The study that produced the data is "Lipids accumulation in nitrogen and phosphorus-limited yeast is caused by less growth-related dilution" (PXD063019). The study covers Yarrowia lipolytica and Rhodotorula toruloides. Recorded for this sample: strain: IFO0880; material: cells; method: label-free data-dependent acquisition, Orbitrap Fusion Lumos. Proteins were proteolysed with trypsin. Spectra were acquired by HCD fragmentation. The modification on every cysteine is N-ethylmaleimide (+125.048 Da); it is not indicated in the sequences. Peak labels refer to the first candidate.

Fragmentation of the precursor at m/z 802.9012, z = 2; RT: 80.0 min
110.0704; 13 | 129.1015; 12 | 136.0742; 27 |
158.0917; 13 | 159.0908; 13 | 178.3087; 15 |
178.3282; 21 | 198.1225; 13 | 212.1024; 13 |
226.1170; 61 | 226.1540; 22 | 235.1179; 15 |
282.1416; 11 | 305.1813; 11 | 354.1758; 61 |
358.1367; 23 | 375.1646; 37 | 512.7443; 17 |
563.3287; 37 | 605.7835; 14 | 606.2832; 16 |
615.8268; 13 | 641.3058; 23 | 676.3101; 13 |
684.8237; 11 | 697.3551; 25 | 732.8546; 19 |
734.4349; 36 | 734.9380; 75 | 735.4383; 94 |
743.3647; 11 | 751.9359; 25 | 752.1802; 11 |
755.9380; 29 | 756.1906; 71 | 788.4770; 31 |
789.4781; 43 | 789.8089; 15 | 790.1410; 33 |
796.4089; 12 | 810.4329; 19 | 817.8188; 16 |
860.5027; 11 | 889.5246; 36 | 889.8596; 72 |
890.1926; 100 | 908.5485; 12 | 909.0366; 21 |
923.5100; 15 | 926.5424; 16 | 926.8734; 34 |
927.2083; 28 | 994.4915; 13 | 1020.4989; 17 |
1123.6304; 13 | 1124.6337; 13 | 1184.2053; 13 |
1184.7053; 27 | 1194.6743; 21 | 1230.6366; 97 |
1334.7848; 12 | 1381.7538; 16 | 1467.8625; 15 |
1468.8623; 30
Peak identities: {"129.1015": "y1-H2O", "136.0742": "immonium Y", "212.1024": "b2", "358.1367": "b3-NH3", "375.1646": "b3", "615.8268": "y12 2+", "697.3551": "y13 2+", "1020.4989": "y10", "1230.6366": "y12"}
Proposed sequence: NPYPLSEDVAAIMGK
Confidence: about even
Alternatives: none in contention